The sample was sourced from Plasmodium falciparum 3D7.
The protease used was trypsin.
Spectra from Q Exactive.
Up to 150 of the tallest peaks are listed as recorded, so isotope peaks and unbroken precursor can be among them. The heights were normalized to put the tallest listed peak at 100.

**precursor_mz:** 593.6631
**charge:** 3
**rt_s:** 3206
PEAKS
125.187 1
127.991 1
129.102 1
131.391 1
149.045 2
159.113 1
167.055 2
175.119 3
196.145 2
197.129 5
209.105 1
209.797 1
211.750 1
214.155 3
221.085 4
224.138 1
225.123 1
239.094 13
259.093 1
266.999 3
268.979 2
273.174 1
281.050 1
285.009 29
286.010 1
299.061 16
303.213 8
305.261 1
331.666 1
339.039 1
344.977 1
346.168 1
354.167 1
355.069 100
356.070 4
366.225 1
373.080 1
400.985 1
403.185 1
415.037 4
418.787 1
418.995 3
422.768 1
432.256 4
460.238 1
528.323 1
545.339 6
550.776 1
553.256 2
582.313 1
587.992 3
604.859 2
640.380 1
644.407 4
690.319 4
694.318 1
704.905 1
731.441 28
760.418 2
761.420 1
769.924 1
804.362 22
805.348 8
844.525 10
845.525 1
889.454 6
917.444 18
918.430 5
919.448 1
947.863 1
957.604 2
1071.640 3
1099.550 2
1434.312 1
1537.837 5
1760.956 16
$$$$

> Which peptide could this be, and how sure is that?
QLEEAHNLISVLEKR
Certainty: 99%

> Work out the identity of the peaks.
[(731.441, "y6"), (804.362, "b7-H2O"), (917.444, "b8-H2O"), (844.525, "y7"), (805.348, "b7-NH3"), (303.213, "y2"), (545.339, "y4"), (918.430, "b8-NH3"), (1537.837, "y13"), (690.319, "b6-H2O"), (432.256, "y3"), (644.407, "y5"), (587.992, "precursor-NH3+++"), (175.119, "y1"), (1071.640, "y9"), (214.155, "a2"), (760.418, "y13-H2O++"), (957.604, "y8"), (604.859, "y10++"), (553.256, "b5-H2O"), (225.123, "b2-NH3"), (259.093, "EE internal"), (273.174, "y4++"), (640.380, "y11++"), (704.905, "y12++"), (366.225, "y6++"), (224.138, "b2-H2O"), (422.768, "y7++"), (354.167, "b3-NH3"), (209.105, "AH internal"), (845.525, "y7 iso1")]

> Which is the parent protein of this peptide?
Merozoite surface protein 1 (MSP1, Q8I0U8), residues 306 to 320.